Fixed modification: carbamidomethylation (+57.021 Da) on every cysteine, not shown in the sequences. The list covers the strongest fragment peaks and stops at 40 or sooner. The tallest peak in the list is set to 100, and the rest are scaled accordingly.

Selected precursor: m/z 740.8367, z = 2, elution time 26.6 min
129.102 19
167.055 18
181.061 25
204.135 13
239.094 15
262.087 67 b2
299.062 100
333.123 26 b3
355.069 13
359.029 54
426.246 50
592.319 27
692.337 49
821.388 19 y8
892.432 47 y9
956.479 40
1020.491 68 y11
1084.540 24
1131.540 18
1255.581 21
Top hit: NM[Oxidation]AQGAAGSAVNM[Oxidation]AR (0.90)
PTMs: oxidation on M2 and oxidation on M13
Calculated monoisotopic mass: 1479.6558 Da
Precursor mass error: +2.0 ppm
Bonds covered: 5 of 14
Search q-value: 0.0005
Order taken from the database: N1-M2, G5-A6, G8-R15

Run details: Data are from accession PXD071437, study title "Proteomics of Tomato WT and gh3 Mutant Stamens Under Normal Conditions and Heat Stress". Material from Solanum lycopersicum was analysed. Sample details: strain: Micro-Tom; material: stamens from 10 mm floral buds. The sample was digested using trypsin. The instrument in this experiment was Q Exactive.